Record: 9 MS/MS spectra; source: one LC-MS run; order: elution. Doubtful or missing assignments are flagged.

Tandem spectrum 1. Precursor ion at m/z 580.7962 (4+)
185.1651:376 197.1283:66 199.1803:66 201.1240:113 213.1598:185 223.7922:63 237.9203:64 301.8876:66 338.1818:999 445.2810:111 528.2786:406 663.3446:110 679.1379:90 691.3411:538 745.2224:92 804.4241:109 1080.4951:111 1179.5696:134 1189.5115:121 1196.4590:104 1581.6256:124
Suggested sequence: RLEEYIVLC(cam)QYRPFDYR
ID confidence: 0.90
Labelled peaks:
185.17: int(IV-CO)
213.16: int(IV)
338.18: y_2
528.28: b_4
663.34: a_5
691.34: b_5
804.42: b_6

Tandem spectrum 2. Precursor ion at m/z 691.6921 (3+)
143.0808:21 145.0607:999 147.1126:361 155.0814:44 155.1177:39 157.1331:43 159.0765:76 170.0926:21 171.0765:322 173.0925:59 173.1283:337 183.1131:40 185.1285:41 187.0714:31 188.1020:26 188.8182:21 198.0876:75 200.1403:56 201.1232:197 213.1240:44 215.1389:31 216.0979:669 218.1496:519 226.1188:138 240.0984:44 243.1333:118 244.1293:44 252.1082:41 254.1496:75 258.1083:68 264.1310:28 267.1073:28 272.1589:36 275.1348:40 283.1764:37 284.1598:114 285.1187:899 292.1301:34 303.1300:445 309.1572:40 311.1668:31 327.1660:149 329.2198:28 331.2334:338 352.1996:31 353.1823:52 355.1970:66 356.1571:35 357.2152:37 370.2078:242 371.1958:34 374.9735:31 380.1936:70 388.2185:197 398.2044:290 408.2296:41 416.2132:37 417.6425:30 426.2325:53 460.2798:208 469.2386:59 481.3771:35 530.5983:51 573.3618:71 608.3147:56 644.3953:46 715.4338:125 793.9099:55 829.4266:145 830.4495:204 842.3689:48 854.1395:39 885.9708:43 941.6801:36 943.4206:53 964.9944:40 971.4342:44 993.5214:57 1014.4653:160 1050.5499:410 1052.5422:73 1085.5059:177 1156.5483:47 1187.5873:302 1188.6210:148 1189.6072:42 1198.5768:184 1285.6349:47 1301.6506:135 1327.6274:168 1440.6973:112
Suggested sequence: SGASIATALNHGYDAAIEIAK
ID confidence: 0.99
Labelled peaks:
143.08: int(AA)
145.06: b_2
147.11: y_1
155.08: int(AT-H2O)
157.13: int(IA-CO)
159.08: int(AS)
173.09: int(AT)
185.13: int(IA)
187.07: int(DA)
188.10: a_3
198.09: b_3-H2O
200.14: y_2-H2O
201.12: y_2-NH3
215.14: int(IE-CO)
216.10: b_3
218.15: y_2
226.12: int(ATA-H2O)
243.13: int(IE)
244.13: int(ATA)
252.11: int(NH)
254.15: int(ASI-H2O)
258.11: int(DAA)
272.16: int(ASI)
275.13: a_4
285.12: b_4-H2O
303.13: b_4
331.23: y_3
357.22: int(IATA)
388.22: a_5
398.20: b_5-H2O
416.21: b_5
460.28: y_4
469.24: b_6-H2O
573.36: y_5
644.40: y_6
715.43: y_7
793.91: y_15++
829.43: y_16++
830.45: y_8
885.97: y_17++
964.99: y_19++
993.52: y_9
1050.55: y_10
1187.59: y_11
1301.65: y_12

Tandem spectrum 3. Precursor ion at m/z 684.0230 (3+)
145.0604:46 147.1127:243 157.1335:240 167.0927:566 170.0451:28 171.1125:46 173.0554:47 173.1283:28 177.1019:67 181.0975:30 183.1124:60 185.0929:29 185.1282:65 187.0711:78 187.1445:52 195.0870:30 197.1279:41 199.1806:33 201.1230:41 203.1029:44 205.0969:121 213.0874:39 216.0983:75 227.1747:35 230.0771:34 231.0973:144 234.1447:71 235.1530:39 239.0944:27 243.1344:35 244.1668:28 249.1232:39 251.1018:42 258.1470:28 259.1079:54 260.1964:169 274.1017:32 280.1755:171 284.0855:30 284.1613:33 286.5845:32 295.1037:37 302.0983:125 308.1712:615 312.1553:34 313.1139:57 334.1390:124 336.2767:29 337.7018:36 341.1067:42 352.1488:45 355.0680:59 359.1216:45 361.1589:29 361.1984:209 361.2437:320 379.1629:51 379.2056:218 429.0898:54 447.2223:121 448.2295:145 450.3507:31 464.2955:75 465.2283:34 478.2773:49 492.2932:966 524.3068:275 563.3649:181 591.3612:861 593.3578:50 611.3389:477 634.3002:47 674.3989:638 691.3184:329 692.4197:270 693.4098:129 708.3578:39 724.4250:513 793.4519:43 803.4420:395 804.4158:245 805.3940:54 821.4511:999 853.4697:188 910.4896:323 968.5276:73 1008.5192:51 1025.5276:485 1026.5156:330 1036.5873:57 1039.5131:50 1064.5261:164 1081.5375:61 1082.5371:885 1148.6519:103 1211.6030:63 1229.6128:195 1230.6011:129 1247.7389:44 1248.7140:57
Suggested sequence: GHLALVTEFGNGELSYTLK via the M+1 peak
ID confidence: 0.90
Labelled peaks:
147.11: y_1
157.13: int(LA-CO)
167.09: a_2
173.13: int(VT-CO)
177.10: int(FG-CO)
183.11: int(VT-H2O)
185.13: int(LA)
187.07: int(GE)
195.09: b_2
201.12: int(VT)
203.10: int(TE-CO)
205.10: int(FG)
213.09: int(TE-H2O)
231.10: int(TE)
243.13: int(EL)
251.10: int(SY)
260.20: y_2
280.18: a_3
308.17: b_3
334.14: int(EFG)
337.70: b_7-H2O++
352.15: int(SYT)
361.20: b_4-H2O
361.24: y_3
379.21: b_4
464.30: a_5
492.29: b_5
524.31: y_4
563.36: a_6
591.36: b_6
611.34: y_5
674.40: b_7-H2O
724.43: y_6
793.45: a_8
803.44: b_8-H2O
821.45: b_8
853.47: y_7
910.49: y_8
968.53: b_9
1025.53: b_10
1064.53: y_10-NH3
1081.54: y_10
1082.54: y_10 isotope
1211.60: y_11-NH3

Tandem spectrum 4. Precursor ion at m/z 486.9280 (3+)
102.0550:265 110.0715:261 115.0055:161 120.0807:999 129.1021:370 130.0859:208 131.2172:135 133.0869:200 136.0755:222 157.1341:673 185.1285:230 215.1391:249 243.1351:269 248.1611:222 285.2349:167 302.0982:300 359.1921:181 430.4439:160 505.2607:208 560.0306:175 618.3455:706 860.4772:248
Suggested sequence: ALDDAILELEQTK
ID confidence: 0.90
Labelled peaks:
102.06: immonium E
129.10: y_1-H2O
130.09: y_1-NH3
157.13: a_2
185.13: b_2
215.14: int(LE-CO)
243.14: int(LE)
248.16: y_2
302.10: int(DDA)
359.19: y_3-NH3
505.26: y_4
618.35: y_5
860.48: y_7

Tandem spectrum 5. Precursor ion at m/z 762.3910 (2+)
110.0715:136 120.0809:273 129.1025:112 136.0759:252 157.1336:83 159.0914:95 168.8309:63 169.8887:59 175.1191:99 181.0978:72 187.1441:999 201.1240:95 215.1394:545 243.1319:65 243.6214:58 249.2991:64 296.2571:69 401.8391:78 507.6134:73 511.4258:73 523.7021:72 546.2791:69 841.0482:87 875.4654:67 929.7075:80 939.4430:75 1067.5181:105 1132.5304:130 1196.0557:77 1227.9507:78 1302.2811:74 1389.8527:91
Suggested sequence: TIIEQEM(ox)DLLFR
ID confidence: 0.90
Labelled peaks:
120.08: immonium F
175.12: y_1
187.14: a_2
215.14: b_2
243.13: int(IE)
875.47: y_7-CH4SO
939.44: y_7
1067.52: y_8

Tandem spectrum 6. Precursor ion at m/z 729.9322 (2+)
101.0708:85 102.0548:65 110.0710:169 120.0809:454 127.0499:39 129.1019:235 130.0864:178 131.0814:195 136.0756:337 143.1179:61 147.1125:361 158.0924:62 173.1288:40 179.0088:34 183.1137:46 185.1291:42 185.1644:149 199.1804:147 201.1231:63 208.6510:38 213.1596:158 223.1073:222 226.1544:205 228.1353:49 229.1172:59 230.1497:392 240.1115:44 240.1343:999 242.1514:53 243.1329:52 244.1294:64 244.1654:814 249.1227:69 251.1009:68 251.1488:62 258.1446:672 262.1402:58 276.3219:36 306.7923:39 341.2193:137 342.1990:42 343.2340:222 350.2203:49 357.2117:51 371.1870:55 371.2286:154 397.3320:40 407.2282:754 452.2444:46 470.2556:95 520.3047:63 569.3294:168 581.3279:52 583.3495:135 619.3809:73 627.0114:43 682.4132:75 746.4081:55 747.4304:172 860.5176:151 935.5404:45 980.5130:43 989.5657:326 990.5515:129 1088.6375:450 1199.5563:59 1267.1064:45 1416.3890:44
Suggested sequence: GSLIVELQVIYPK
ID confidence: 0.99
Labelled peaks:
101.07: immonium Q
102.05: immonium E
127.05: b_2-H2O
129.10: y_1-H2O
130.09: y_1-NH3
136.08: immonium Y
147.11: y_1
173.13: int(SL-CO)
183.11: int(SL-H2O)
185.16: int(IV-CO)
201.12: int(SL)
213.16: int(IV)
226.15: y_2-H2O
228.14: int(QV)
229.12: int(VE)
230.15: a_3
240.13: b_3-H2O
242.15: int(LQ)
243.13: int(EL)
244.17: y_2
258.14: b_3
341.22: int(LQV)
342.20: int(IVE)
343.23: a_4
371.23: b_4
407.23: y_3
581.33: b_6-H2O
619.38: y_5
860.52: y_7
989.57: y_8
1088.64: y_9

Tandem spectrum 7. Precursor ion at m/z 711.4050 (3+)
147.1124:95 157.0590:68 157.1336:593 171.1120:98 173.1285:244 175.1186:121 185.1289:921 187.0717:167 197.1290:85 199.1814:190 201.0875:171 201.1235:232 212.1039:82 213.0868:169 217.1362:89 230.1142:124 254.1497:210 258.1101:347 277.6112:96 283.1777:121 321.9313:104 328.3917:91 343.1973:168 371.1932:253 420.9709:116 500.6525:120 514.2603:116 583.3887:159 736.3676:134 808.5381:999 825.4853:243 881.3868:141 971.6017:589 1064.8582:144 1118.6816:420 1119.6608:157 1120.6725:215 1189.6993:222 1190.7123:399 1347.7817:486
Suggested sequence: IAEGIGMISAAFYPKPVIVR
ID confidence: 0.90
Labelled peaks:
157.13: a_2
171.11: int(GI)
173.13: int(IS-CO)
175.12: y_1
185.13: b_2
187.07: int(EG)
197.13: int(PV)
201.09: int(AE)
201.12: int(IS)
212.10: int(SAA-H2O)
230.11: int(SAA)
258.11: int(AEG)
343.20: a_4
371.19: b_4
583.39: y_5
808.54: y_7
971.60: y_8
1118.68: y_9
1189.70: y_10
1347.78: y_12

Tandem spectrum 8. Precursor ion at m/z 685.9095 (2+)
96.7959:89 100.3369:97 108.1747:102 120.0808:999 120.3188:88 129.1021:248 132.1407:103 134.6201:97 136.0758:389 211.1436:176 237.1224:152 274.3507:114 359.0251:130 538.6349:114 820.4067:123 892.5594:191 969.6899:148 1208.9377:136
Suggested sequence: LVKPIPLMIEFA
ID confidence: 0.60
Labelled peaks:
120.08: immonium F
237.12: y_2
892.56: b_8

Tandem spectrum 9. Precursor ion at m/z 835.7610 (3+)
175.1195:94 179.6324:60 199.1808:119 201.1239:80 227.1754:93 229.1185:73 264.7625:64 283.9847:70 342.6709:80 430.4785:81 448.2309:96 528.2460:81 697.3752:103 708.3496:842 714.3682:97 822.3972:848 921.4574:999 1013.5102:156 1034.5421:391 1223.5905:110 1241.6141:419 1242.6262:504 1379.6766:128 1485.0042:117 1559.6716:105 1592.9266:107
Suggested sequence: LIGQTNSPMALDMVLVNPYC(cam)LR
ID confidence: 0.99
Labelled peaks:
175.12: y_1
199.18: a_2
201.12: int(LD-CO)
227.18: b_2
229.12: int(LD)
448.23: y_3
528.25: int(PMALD)
708.35: y_5
714.37: b_7
822.40: y_6
921.46: y_7
1013.51: b_10
1034.54: y_8
1223.59: b_12-H2O
1241.61: b_12
1242.63: b_12 isotope
1379.68: y_11

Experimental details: Recorded for this sample: organism: Helicobacter pylori. Proteolysis: trypsin.